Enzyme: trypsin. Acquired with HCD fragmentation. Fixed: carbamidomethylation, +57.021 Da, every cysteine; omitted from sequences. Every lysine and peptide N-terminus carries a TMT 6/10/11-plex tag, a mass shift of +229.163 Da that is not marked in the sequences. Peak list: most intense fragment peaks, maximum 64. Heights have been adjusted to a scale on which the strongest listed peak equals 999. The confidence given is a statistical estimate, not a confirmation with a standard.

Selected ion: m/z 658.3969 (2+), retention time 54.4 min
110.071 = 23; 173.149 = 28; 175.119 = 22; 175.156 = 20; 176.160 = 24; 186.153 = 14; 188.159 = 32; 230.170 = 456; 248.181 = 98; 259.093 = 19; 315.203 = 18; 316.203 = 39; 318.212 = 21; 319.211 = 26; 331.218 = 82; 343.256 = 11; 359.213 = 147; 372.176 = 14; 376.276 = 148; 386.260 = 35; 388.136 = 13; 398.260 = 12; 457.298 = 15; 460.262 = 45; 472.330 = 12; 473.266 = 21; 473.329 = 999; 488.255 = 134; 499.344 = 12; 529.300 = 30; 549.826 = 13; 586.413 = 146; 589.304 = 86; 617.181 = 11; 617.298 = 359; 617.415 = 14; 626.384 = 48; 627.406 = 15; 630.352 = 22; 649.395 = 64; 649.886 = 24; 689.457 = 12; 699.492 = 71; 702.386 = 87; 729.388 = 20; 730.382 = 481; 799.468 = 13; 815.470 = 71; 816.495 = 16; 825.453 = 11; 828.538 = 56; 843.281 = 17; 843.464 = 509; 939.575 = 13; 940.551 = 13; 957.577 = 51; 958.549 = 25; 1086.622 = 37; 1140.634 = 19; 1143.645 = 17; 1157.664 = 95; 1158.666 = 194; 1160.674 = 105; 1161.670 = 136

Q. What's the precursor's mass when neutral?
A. Result 1314.779 Da; calc: (m/z − 1.00728) × 2.

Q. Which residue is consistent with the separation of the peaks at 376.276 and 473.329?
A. Subtraction gives 97.053, which matches the residue mass of proline (P) (97.053).

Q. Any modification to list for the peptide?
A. No, there is none to report.

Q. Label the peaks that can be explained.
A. y1 at 376.276 | y2 at 473.329 | y3 at 586.413 | y4 at 699.492 | y5 at 828.538 | y6 at 957.577 | b1 at 359.213 | b2 at 488.255 | b3 at 617.298 | b4 at 730.382 | b5 at 843.464 | y6-H2O at 939.575 | y6-NH3 at 940.551 | b5-H2O at 825.453 | a1 at 331.218 | a2 at 460.262 | a3 at 589.304 | a4 at 702.386 | a5 at 815.470 | p-H2O(2+) at 649.395 | p-NH3(2+) at 649.886 | int EE at 259.093 | int EEL at 372.176 | tag ion at 230.170

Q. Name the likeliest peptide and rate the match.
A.
* EEELLPK [0.99]

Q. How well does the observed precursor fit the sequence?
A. m/z calculated: 658.3973. Resulting error: -0.6 ppm.

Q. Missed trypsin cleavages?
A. No, none.

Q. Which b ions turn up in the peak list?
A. b1, b2, b3, b4 and b5.